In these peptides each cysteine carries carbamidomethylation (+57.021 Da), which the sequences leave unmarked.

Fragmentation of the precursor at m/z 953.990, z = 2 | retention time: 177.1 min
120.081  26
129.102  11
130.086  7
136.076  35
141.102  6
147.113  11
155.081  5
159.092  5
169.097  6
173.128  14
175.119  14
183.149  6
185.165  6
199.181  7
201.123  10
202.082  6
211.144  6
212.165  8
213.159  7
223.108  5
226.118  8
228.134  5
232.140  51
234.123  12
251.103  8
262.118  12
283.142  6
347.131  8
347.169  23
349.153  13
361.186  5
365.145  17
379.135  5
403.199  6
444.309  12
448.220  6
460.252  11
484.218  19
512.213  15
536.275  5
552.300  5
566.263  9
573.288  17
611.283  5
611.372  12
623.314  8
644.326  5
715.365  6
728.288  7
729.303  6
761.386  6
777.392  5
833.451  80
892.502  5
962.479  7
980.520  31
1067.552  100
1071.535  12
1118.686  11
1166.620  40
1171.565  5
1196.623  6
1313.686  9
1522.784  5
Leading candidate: TKYSNFVSFPLYLN[+0.9840]GR - high
Mods: deamidation on N14
Formula: C90H131N21O25
Monoisotopic mass: 1905.9625 Da
Explained intensity: 64%
Bonds covered: 10 of 15
Protein: Heat shock protein 75 kDa, mitochondrial (TRAP1, Q12931)
Organism: Homo sapiens
Observed mass: 1905.965 Da
Order not fixed by the main ion series: T1-N5, P10-L11
Assignments:
* 120.081 = immonium F
* 136.076 = immonium Y
* 175.119 = y1
* 183.149 = internal PL-CO
* 202.082 = internal SN
* 211.144 = internal PL
* 223.108 = internal YS-CO
* 232.140 = y2
* 234.123 = internal NF-CO
* 251.103 = internal YS
* 262.118 = internal NF
* 347.169 = y3
* 349.153 = internal SNF
* 361.186 = internal NFV
* 365.145 = internal YSN
* 448.220 = internal SNFV
* 460.252 = y4
* 512.213 = internal YSNF
* 623.314 = y5
* 715.365 = b12-H2O²⁺
* 833.451 = y7
* 980.520 = y8
* 1067.552 = y9
* 1166.620 = y10
* 1313.686 = y11

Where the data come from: The specimen is from Homo sapiens. Sample conditions: run type: fraction series; strain: HEK293; material: cells; dose: 250 µg peptide; fraction: 04. Fragmentation type: HCD.